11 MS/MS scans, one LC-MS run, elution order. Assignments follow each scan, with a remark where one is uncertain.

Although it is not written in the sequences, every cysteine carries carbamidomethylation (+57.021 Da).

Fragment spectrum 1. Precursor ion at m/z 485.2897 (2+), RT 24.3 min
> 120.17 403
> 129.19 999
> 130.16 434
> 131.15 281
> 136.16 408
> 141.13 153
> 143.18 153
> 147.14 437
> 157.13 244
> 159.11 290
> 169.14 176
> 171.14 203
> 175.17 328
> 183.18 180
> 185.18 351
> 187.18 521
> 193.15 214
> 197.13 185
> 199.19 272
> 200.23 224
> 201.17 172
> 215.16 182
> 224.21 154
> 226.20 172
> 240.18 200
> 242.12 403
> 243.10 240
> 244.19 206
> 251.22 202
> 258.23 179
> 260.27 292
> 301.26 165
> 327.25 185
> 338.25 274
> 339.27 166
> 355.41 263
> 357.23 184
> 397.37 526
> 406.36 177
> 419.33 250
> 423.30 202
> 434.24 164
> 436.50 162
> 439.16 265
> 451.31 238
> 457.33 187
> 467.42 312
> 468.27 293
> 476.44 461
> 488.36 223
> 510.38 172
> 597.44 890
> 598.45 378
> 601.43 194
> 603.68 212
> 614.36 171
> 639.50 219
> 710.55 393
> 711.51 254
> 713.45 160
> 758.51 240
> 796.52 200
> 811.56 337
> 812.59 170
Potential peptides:
#1 GTTISLHLK, probability 95%
Modified residues: none | Matched intensity: 35% | Stretches of unproven order: G1-T2, H7-L8
Explained peaks: 129.19 = y(1)-H2O; 141.13 = b(2)-H2O; 147.14 = y(1); 159.11 = b(2); 242.12 = b(3)-H2O or y(2)-H2O; 260.27 = y(2) or b(3); 397.37 = y(3); 406.36 = y(7)^2; 476.44 = precursor-H2O^2; 510.38 = y(4); 597.44 = y(5); 598.45 = y(5) isotope; 710.55 = y(6); 811.56 = y(7); 812.59 = y(7) isotope

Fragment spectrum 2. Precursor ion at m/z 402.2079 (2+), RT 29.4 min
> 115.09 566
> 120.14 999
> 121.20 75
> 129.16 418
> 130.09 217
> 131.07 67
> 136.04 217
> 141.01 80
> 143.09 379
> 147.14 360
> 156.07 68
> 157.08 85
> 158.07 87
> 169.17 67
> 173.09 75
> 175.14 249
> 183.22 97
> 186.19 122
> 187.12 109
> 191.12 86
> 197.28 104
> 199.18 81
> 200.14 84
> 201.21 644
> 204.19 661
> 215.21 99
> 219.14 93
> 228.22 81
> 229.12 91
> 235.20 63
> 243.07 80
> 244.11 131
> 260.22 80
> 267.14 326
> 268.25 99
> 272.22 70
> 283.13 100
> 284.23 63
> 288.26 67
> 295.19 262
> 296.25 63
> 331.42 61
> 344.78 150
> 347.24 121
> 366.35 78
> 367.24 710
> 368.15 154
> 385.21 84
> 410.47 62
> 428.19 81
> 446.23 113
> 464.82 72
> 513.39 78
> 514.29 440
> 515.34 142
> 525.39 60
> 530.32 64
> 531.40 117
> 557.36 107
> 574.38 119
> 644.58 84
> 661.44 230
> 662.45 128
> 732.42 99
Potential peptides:
#1 AAFFYGK, probability 95%
Modified residues: none | Matched intensity: 52% | Stretches of unproven order: none
Explained peaks: 115.09 = a(2); 120.14 = F immonium; 129.16 = y(1)-H2O; 136.04 = Y immonium; 143.09 = b(2); 147.14 = y(1); 186.19 = y(2)-H2O; 204.19 = y(2); 272.22 = b(3)-H2O; 331.42 = y(5)^2; 367.24 = y(3); 368.15 = y(3) isotope; 514.29 = y(4); 515.34 = y(4) isotope; 661.44 = y(5); 662.45 = y(5) isotope; 732.42 = y(6)

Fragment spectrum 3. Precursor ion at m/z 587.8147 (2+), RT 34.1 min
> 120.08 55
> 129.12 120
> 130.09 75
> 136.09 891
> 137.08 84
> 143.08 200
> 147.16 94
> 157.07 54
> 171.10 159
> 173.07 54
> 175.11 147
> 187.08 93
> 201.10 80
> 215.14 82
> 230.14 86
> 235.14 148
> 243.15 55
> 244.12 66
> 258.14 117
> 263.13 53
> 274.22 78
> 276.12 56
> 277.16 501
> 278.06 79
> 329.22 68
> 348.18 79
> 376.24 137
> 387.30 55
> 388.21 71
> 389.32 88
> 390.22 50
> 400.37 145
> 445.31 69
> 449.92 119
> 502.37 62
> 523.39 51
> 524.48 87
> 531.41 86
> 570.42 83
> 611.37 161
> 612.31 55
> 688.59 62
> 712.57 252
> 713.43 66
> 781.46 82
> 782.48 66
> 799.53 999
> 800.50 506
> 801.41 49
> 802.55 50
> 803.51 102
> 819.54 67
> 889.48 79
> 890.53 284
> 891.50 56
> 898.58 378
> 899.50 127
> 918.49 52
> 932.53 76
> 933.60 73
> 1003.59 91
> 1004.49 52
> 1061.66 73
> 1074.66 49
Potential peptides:
#1 [Acetyl]-AYVSTSHLVR, probability 99%
Modified residues: acetylation on the N-terminus | Matched intensity: 60% | Stretches of unproven order: none
Explained peaks: 136.09 = Y immonium; 157.07 = y(1)-H2O; 175.11 = y(1); 274.22 = y(2); 277.16 = b(2); 348.18 = a(3); 376.24 = b(3); 387.30 = y(3); 400.37 = y(7)^2; 445.31 = b(4)-H2O; 449.92 = y(8)^2; 524.48 = y(4); 531.41 = y(9)^2; 611.37 = y(5); 612.31 = y(5) isotope; 712.57 = y(6); 713.43 = y(6) isotope; 781.46 = y(7)-H2O; 799.53 = y(7); 800.50 = y(7) isotope; 898.58 = y(8); 899.50 = y(8) isotope; 1061.66 = y(9)

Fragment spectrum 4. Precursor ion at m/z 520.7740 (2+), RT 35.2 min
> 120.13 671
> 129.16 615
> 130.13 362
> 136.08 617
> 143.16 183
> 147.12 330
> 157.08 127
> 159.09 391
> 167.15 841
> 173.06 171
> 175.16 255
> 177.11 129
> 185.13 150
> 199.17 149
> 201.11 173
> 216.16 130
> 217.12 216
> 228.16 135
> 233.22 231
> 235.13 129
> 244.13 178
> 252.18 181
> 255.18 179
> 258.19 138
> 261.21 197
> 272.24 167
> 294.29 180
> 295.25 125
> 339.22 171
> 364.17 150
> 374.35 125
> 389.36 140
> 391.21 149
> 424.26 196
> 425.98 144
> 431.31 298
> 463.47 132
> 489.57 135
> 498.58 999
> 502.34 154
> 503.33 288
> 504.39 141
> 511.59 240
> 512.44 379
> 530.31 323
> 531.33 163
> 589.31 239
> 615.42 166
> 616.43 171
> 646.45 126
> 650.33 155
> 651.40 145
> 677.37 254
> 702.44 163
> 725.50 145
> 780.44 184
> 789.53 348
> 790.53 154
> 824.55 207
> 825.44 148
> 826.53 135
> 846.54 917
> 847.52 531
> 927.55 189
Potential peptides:
#1 IFENIYNK, probability 90%
Modified residues: none | Matched intensity: 22% | Stretches of unproven order: F2-E3, N4-I5, Y6-N7
Explained peaks: 120.13 = F immonium; 129.16 = y(1)-H2O; 136.08 = Y immonium; 147.12 = y(1); 233.22 = a(2); 244.13 = y(2)-NH3; 261.21 = y(2) or b(2); 424.26 = y(3); 651.40 = y(5); 780.44 = y(6) or b(6); 927.55 = y(7)

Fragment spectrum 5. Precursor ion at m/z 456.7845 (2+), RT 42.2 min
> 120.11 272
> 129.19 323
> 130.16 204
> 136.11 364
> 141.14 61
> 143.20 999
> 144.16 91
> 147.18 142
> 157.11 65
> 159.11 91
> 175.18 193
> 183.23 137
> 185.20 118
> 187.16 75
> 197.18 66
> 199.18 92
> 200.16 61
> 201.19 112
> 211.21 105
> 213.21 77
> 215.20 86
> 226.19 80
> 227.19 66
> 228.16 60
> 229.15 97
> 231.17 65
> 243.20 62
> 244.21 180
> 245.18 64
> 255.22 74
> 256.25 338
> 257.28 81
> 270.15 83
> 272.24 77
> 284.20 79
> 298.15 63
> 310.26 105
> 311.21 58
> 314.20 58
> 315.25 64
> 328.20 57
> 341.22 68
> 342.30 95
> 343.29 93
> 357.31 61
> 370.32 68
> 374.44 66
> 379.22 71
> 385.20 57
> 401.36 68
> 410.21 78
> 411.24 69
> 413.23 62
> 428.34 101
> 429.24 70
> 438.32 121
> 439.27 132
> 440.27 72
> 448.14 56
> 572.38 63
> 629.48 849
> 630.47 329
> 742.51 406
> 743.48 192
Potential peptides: no confident match

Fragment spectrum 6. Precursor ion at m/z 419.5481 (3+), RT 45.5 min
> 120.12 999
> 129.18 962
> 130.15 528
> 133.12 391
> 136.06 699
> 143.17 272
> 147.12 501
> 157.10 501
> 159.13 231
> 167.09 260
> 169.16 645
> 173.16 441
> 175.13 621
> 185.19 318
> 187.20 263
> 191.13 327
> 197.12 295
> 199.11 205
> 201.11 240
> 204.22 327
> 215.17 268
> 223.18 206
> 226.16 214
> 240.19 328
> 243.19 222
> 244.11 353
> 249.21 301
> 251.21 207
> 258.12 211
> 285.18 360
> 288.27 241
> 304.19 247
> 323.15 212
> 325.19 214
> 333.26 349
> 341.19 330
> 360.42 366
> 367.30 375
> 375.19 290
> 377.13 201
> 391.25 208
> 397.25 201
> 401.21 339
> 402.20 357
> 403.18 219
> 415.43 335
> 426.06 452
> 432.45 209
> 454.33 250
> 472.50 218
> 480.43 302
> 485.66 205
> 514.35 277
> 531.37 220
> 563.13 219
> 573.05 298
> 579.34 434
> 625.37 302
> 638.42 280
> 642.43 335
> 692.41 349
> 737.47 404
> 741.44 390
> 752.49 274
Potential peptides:
#1 DQYIEKFWK, probability 90%
Modified residues: none | Matched intensity: 28% | Stretches of unproven order: D1-Q2
Explained peaks: 120.12 = F immonium; 129.18 = y(1)-H2O; 136.06 = Y immonium; 147.12 = y(1); 159.13 = W immonium; 167.09 = y(2)^2; 226.16 = b(2)-H2O; 244.11 = b(2); 325.19 = b(5)^2; 333.26 = y(2); 426.06 = y(6)^2; 480.43 = y(3); 737.47 = y(5)

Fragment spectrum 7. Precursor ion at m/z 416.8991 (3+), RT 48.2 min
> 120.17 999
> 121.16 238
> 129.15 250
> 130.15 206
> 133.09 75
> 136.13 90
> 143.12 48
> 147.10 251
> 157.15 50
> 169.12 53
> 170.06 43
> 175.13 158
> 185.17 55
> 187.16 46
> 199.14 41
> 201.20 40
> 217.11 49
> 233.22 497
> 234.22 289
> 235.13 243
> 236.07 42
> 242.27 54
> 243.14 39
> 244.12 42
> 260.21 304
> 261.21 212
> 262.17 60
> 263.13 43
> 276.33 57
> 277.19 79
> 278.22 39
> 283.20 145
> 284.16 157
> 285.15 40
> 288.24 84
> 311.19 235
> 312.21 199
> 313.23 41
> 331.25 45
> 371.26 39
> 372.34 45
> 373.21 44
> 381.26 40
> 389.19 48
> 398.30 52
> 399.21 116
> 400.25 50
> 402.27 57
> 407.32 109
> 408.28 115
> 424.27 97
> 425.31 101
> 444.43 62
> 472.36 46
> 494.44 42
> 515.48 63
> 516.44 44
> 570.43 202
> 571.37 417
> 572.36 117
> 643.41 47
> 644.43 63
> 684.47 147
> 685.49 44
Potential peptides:
#1 DFVDKELAAIK, probability 95%
Modified residues: none | Matched intensity: 28% | Stretches of unproven order: D1-V3, D4-K5
Explained peaks: 120.17 = F immonium; 129.15 = y(1)-H2O; 147.10 = y(1); 260.21 = y(2); 331.25 = y(3); 402.27 = y(4); 424.27 = b(7)^2; 444.43 = y(8)^2; 515.48 = y(5); 644.43 = y(6)

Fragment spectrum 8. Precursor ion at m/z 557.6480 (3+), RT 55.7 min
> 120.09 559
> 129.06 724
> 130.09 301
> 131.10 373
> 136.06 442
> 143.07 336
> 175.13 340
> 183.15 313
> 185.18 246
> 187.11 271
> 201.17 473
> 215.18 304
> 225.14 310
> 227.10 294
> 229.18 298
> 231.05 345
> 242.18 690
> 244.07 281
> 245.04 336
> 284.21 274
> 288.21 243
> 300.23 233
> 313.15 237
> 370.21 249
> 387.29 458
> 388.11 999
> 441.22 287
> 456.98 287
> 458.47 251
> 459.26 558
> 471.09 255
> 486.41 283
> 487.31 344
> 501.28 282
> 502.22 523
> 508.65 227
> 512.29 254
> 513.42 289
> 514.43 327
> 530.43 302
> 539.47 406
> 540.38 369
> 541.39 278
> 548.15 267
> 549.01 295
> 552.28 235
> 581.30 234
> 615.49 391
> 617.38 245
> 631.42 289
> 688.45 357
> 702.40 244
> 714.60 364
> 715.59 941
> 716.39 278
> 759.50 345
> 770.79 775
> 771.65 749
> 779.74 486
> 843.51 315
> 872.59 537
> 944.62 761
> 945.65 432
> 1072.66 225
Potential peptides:
#1 IQDELKTEVLDVIR, probability 99%
Modified residues: none | Matched intensity: 30% | Stretches of unproven order: D3-E4
Explained peaks: 175.13 = y(1); 242.18 = b(2); 288.21 = y(2); 300.23 = b(5)^2; 370.21 = y(3)-NH3; 387.29 = y(3); 486.41 = b(4); 502.22 = y(4); 581.30 = b(5)-H2O; 615.49 = y(5); 714.60 = y(6); 715.59 = y(12)^2; 779.74 = y(13)^2; 843.51 = y(7); 944.62 = y(8); 945.65 = y(8) isotope; 1072.66 = y(9)

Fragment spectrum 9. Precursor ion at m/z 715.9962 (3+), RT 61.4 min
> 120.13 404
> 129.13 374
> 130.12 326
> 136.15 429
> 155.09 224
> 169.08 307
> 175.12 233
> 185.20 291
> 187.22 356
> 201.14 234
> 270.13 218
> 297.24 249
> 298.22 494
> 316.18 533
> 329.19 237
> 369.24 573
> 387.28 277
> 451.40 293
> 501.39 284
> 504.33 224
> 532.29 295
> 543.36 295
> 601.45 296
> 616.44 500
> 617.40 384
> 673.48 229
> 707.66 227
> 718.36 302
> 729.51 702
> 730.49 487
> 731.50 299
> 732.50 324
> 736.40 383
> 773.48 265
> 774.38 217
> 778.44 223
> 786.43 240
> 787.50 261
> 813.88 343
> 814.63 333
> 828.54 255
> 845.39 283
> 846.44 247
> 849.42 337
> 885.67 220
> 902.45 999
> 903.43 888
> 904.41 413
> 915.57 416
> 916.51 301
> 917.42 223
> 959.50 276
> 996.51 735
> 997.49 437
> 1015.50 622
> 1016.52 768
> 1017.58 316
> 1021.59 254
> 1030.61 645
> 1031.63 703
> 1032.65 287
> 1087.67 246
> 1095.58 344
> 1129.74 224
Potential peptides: no reliable match

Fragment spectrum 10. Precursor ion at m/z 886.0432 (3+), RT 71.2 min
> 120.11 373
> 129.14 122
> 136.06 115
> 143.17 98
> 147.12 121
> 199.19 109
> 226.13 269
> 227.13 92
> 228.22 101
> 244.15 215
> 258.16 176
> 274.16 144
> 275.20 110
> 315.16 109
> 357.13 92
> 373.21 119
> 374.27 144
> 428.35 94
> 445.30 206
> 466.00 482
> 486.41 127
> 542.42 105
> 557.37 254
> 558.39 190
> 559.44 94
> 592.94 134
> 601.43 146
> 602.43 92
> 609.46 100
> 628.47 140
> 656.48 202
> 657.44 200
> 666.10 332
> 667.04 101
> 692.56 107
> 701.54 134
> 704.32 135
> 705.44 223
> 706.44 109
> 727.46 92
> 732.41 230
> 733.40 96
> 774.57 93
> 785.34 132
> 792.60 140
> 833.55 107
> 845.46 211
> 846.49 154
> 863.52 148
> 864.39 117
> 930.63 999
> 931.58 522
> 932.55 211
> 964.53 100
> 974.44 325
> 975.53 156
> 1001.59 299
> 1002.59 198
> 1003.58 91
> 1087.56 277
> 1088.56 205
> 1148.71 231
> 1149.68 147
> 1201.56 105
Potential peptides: no confident match

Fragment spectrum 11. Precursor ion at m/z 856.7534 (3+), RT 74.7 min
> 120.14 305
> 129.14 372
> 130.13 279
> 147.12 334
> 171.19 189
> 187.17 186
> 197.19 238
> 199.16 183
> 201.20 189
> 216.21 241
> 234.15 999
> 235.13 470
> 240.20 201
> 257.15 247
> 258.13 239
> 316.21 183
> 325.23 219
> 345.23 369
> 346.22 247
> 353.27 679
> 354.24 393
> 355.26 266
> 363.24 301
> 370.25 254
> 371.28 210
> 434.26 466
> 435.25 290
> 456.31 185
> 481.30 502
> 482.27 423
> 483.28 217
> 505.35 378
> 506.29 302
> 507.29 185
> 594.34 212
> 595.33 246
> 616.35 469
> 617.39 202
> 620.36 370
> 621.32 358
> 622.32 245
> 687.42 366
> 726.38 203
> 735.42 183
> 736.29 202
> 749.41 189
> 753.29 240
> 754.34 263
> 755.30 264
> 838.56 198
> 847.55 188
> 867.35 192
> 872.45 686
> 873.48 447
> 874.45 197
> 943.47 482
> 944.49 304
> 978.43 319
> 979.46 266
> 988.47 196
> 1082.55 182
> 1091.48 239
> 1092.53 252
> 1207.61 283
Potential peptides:
#1 FSVSYQDLVDSGLTLAGQAPDDAAK, probability 90%
Modified residues: none | Matched intensity: 22% | Stretches of unproven order: F1-L15, G17-Q18, P20-A24
Explained peaks: 120.14 = F immonium; 129.14 = y(1)-H2O; 147.12 = y(1); 316.21 = b(3)-H2O; 616.35 = y(6); 617.39 = y(6) isotope; 687.42 = y(7); 872.45 = y(9); 873.48 = y(9) isotope; 943.47 = y(10); 944.49 = y(10) isotope

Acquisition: The sample under study is from Exaiptasia diaphana. Conditions of this sample: material: host tissue fraction (symbionts removed). The peptides result from digestion with trypsin. Instrument and fragmentation method: Orbitrap Fusion Lumos, HCD. Fragment masses are of low resolution, good to about 0.5 m/z.